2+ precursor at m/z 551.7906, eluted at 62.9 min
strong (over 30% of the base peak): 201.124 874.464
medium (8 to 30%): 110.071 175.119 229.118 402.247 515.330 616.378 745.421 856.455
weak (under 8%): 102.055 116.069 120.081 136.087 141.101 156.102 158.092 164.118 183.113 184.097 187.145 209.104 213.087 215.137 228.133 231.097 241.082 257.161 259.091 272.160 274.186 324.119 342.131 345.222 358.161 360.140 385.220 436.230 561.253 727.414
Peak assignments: y1 +R 175.119; y2 +V 274.186; y3 +A 345.222; y4 +G 402.247; y5 +L 515.330; y6 +T 616.378; y7 +E 745.421; y8 +E 874.464; b2 +DI 229.118; b3 +E 358.161; y1-17 158.092; y2-17 257.161; y4-17 385.220; y7-18 727.414; y8-18 856.455; a2 201.124; internal TL-28 187.145; internal ET-18 213.087; internal TL 215.137; internal GAV 228.133; internal ET 231.097; internal EE-18 241.082; internal EE 259.091; internal TLG 272.160; internal EET-18 342.131; internal EET 360.140; imm. E 102.055
Possible peptides:
1. DIEETLGAVR - 99%
Elemental formula: C46H79N13O18 | Precursor mass error: +0.0 ppm | Share of listed intensity explained: 85% | Bond coverage: 8 of 9 | Precursor neutral mass: 1101.567 Da | Residues the ladder does not order: D1-I2

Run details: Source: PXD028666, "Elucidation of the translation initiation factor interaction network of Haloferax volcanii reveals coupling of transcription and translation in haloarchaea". Taxon: Haloferax volcanii. Recorded for this sample: material: cytoplasmic extract, nickel affinity eluate; extract: His6-tag co-affinity isolation, tryptic digest. The peptides come from proteins digested with trypsin. Acquired on LTQ Orbitrap Velos with HCD.